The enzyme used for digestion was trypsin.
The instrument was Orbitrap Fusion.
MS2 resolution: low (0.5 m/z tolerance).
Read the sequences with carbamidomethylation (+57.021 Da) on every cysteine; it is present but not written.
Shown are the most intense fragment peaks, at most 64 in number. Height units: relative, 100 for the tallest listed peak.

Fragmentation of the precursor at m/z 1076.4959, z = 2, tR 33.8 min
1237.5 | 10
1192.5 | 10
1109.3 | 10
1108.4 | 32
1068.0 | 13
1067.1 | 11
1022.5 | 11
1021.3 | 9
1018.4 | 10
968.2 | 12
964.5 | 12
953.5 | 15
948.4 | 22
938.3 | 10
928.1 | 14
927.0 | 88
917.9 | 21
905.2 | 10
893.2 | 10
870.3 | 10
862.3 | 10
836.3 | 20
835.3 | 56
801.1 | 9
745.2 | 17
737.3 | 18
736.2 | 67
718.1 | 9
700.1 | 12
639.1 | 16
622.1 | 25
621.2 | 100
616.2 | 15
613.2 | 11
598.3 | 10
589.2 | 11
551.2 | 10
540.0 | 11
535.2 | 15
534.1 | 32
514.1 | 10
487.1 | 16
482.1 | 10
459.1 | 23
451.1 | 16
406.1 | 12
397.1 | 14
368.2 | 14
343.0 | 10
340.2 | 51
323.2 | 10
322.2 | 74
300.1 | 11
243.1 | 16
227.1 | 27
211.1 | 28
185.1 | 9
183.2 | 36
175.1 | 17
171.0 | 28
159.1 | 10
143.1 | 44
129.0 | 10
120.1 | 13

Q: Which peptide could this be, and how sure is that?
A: GLEPLEFEECIVDSPDFR
Confidence: confident, 99%
Not ruled out: none close

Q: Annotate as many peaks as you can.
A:
120.1: imm(F)
143.1: a2
171.0: b2
175.1: y1
300.1: b3
322.2: y2
397.1: b4
482.1: a5
534.1: y4
535.2: y4 M+1
621.2: y5
622.1: y5 M+1
639.1: b6
736.2: y6
737.3: y6 M+1
835.3: y7
836.3: y7 M+1
927.0: y15++
948.4: y8
1108.4: y9
1109.3: y9 M+1
1237.5: y10